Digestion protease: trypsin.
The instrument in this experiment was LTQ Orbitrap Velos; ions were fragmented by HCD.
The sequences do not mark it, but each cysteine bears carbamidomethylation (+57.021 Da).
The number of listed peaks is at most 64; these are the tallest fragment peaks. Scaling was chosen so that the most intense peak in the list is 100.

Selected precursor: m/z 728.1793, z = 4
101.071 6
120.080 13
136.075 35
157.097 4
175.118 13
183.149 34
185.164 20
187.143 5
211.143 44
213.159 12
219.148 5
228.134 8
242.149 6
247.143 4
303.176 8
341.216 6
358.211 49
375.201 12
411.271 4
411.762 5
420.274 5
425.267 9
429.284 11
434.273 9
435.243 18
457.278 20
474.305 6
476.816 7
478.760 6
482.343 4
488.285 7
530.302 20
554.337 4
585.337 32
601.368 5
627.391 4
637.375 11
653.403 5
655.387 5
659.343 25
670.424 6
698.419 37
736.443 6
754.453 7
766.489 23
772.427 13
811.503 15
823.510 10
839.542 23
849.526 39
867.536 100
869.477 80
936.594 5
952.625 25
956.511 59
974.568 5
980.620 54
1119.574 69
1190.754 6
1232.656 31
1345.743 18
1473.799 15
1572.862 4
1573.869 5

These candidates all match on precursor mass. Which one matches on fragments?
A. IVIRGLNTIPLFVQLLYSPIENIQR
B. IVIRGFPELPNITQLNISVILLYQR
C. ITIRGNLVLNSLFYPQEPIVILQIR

Result: A, IVIRGLNTIPLFVQLLYSPIENIQR.

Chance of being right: 99%
Marked peaks: 867.536: b_8, 869.477: y_7, 1119.574: y_9, 956.511: y_8, 980.620: b_9, 358.211: internal PLF, 211.143: internal IP, 849.526: b_8-H2O, 698.419: internal PLFVQL, 136.075: imm Y, 183.149: internal IP-CO, 585.337: internal PLFVQ, 1232.656: y_10, 659.343: y_5, 952.625: a_9, 839.542: a_8, 766.489: b_7, 457.278: internal PLFV, 185.164: a_2, 530.302: y_4, 435.243: y_7++, 1345.743: y_11, 1473.799: y_12, 175.118: y_1, 120.080: imm F, 772.427: y_6, 213.159: b_2, 375.201: internal FVQ, 434.273: b_8++, 425.267: b_8-H2O++, 228.134: internal LN, 303.176: y_2, 488.285: internal LFVQ, 341.216: internal VQL, 242.149: internal QL, 1190.754: b_11, 101.071: imm Q, 478.760: y_8++, 1573.869: y_13 isotope, 219.148: internal FV-CO, 1572.862: y_13, 247.143: internal FV, 482.343: b_4